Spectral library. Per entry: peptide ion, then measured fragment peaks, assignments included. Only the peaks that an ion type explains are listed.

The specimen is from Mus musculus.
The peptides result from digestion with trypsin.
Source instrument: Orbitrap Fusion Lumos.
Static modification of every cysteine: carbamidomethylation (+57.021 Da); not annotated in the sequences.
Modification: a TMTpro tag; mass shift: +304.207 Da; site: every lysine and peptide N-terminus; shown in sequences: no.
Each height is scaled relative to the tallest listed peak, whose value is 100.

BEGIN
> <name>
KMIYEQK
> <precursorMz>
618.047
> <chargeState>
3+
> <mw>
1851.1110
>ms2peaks
m/z=136.0772, height=40, label=imm. Y
m/z=305.2169, height=100, label=tag ion
m/z=369.2646, height=42, label=b(1)++
m/z=434.7867, height=46, label=b(2)++
m/z=451.3228, height=88, label=y(1)
m/z=491.3283, height=47, label=b(3)++
m/z=579.3830, height=49, label=y(2)
m/z=708.4248, height=45, label=y(3)
m/z=868.5623, height=26, label=b(2)
m/z=871.4878, height=36, label=y(4)
END
Probability: 99%